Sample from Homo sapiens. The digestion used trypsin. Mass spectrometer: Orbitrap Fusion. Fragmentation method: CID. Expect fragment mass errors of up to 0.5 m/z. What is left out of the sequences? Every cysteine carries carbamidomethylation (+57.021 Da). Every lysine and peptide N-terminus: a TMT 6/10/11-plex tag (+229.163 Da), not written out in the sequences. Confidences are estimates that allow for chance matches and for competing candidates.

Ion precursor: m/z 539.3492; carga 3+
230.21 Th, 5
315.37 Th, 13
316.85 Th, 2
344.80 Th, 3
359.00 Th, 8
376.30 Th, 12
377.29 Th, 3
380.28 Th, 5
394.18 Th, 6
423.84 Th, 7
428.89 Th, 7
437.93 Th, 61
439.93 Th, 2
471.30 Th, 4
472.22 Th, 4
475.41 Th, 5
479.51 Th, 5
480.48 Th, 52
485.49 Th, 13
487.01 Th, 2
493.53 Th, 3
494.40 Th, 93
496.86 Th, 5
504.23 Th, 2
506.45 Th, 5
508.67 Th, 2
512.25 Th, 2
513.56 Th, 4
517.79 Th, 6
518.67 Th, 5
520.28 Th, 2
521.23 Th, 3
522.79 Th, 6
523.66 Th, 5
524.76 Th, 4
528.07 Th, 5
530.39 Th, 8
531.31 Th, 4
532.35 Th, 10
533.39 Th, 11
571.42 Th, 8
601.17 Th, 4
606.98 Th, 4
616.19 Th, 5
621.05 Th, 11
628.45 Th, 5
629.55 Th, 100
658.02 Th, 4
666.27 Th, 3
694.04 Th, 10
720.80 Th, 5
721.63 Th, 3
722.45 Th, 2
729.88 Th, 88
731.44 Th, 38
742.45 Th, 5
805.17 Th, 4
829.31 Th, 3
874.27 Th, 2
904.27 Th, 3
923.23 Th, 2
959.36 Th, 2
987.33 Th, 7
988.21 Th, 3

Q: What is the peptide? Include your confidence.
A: EKASLPGVK
Chance of being right: 0.99

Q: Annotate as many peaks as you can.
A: 315.37: y4++, 359.00: b2++ or b1, 376.30: y1, 377.29: y1 isotope, 437.93: b4++, 475.41: y2, 485.49: b5-H2O++, 494.40: b5++, 532.35: y3, 533.39: prec-H2O+++, 571.42: b7++, 621.05: b8++, 629.55: y8++ or y4, 742.45: y5

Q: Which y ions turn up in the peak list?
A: y1, y2, y3, y4 and y5.